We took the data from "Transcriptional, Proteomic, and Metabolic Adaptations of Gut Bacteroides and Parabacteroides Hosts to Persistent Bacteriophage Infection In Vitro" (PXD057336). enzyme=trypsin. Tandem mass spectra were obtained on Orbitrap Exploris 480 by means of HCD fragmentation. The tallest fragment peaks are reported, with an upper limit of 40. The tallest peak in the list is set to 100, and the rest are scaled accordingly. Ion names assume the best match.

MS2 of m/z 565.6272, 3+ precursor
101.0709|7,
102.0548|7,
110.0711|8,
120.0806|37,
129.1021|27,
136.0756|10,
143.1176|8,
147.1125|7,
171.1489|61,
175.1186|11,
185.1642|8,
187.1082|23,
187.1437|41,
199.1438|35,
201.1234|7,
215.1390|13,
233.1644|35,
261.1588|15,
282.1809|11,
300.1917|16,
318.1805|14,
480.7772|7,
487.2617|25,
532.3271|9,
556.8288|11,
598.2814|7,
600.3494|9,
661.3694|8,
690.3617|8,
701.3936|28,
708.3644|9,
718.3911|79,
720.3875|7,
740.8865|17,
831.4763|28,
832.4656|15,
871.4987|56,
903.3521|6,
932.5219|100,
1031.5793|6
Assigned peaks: 175.12 = y1, 708.36 = y5, 690.36 = y11^2+, 740.89 = y12^2+, 932.52 = y7-17, 187.11 = a2, 101.07 = Imm-Q, 102.05 = Imm-E, 136.08 = Imm-Y
Sequences that fit:
1. DVTSEVDKIYEQIR | fairly confident, 90%
Molecular formula: C73H119N19O27
Mass error: +4.4 ppm
Bond coverage: 4 of 13
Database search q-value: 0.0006
Neutral mass: 1693.860 Da
Residues whose order the peaks leave open: D1-V2, S4-I9, Y10-I13
Probably mixed in: VVTLGEIMLR (2+, m/z 565.83): 199.14 = b2, 300.19 = b3, 532.33 = y4, 661.37 = y5, 718.39 = y6, 831.48 = y7